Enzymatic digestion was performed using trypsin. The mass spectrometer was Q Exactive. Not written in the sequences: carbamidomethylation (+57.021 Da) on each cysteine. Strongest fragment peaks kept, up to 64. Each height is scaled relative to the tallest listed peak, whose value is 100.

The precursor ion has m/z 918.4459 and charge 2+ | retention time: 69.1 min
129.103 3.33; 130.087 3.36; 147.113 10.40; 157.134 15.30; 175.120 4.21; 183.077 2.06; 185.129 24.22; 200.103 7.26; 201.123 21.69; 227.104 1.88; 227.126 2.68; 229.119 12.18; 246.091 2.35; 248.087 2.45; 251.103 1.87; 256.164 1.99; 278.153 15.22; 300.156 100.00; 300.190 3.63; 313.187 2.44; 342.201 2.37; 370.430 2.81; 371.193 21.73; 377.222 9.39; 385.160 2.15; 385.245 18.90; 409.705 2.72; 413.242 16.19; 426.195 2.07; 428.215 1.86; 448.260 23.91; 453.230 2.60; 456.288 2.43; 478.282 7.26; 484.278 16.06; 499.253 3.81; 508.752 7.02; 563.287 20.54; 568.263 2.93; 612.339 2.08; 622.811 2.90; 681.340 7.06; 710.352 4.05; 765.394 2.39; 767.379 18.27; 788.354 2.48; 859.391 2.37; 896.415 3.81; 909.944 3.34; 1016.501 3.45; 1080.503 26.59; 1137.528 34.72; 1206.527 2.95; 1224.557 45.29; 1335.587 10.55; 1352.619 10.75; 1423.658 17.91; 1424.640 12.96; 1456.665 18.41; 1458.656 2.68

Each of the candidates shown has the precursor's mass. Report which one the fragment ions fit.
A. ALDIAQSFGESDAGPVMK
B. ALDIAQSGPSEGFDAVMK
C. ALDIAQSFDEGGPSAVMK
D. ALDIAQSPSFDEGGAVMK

B - ALDIAQSGPSEGFDAVMK. A count of matched b and y ions gives 12 for A, 18 for B, 13 for C and 13 for D.

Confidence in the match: confident
Peak identities: {"129.103": "y1-H2O+", "130.087": "y1-NH3+", "147.113": "y1+", "157.134": "a2+", "185.129": "b2+", "200.103": "internal AQ", "201.123": "internal LD-CO", "229.119": "internal LD", "278.153": "y2+", "300.156": "b3+", "313.187": "internal IAQ", "342.201": "internal LDI", "377.222": "y3+", "385.245": "a4+", "413.242": "b4+", "428.215": "internal DIAQ", "448.260": "y4+", "484.278": "b5+", "563.287": "y5+", "612.339": "b6+", "710.352": "y6+", "767.379": "y7+", "896.415": "y8+", "1080.503": "y10+", "1137.528": "y11+", "1224.557": "y12+", "1335.587": "y13-NH3+", "1352.619": "y13+", "1423.658": "y14+"}